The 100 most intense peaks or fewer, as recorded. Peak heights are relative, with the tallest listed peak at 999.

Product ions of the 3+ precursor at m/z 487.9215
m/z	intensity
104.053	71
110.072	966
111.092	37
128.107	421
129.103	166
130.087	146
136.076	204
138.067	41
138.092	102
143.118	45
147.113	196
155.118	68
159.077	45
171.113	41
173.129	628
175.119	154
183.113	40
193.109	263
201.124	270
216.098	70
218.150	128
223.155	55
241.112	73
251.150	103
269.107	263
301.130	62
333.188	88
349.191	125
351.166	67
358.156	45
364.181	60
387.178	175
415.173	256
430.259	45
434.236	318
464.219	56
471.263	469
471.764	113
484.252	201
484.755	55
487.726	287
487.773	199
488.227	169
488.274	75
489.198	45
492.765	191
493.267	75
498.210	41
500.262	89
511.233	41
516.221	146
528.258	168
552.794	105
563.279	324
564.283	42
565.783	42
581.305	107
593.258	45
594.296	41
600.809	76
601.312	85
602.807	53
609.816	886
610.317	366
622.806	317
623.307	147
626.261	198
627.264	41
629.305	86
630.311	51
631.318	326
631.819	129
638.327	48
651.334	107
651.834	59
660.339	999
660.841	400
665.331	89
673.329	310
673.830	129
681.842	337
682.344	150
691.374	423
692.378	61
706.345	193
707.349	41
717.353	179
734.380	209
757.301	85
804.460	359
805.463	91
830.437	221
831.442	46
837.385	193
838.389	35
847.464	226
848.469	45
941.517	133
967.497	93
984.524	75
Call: VTGGYHLK[Carbamyl]ETGTR
P(correct): 80%
Measured neutral mass: 1460.743 Da
Peak identities: 110.07: imm H, 136.08: imm Y, 159.08: internal TG, 173.13: a2, 175.12: y1, 183.11: b2-H2O, 201.12: b2, 216.10: internal TGG, 223.16: internal HL-CO, 251.15: internal HL, 301.13: internal YH, 333.19: y3, 415.17: internal GGYH, 434.24: y4, 484.25: y8-NH3²⁺, 484.76: y8-NH3²⁺ isotope, 492.77: y8²⁺, 493.27: y8²⁺ isotope, 563.28: y5, 564.28: y5 isotope, 565.78: y9-NH3²⁺, 594.30: y10-NH3²⁺, 602.81: y10²⁺, 622.81: y11-NH3²⁺, 623.31: y11-NH3²⁺ isotope, 631.32: y11²⁺, 631.82: y11²⁺ isotope, 673.33: y12-NH3²⁺, 673.83: y12-NH3²⁺ isotope, 681.84: y12²⁺, 682.34: y12²⁺ isotope, 717.35: y6-NH3, 734.38: y6, 830.44: y7-NH3, 831.44: y7-NH3 isotope, 847.46: y7, 848.47: y7 isotope, 967.50: y8-NH3, 984.52: y8

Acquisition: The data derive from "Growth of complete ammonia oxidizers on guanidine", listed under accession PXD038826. This sample is of Candidatus Nitrospira inopinata origin. Protease used: trypsin. Fragmentation: HCD; instrument: Q Exactive HF.